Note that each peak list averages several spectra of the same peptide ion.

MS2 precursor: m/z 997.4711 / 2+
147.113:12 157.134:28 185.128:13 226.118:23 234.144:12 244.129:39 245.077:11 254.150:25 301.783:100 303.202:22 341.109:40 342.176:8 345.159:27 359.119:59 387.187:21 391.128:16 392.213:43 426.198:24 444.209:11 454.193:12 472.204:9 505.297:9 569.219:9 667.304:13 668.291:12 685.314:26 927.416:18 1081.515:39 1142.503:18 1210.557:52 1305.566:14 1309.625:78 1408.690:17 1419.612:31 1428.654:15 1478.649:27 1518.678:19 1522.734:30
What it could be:
* EDNINVVEGN[Deamidated]EQFISASK (0.99)
Monoisotopic mass: 1992.9276 Da
Marked peaks:
147.113 12 y1
157.134 28 ?
185.128 13 ?
226.118 23 ?
234.144 12 y2
244.129 39 ?
245.077 11 b2
254.150 25 ?
301.783 100 ?
303.202 22 ?
341.109 40 b3-H2O
342.176 8 NIN internal
345.159 27 ?
359.119 59 b3
387.187 21 ?
391.128 16 ?
392.213 43 y4
426.198 24 ?
444.209 11 a4
454.193 12 b4-H2O
472.204 9 b4
505.297 9 y5
569.219 9 b5-NH3
667.304 13 b6-H2O
668.291 12 b6-NH3
685.314 26 b6
927.416 18 ?
1081.515 39 y10
1142.503 18 ?
1210.557 52 y11
1305.566 14 ?
1309.625 78 y12
1408.690 17 y13
1419.612 31 ?
1428.654 15 ?
1478.649 27 ?
1518.678 19 ?
1522.734 30 y14

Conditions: Organism(s): Escherichia coli. Peptide fragmentation: HCD.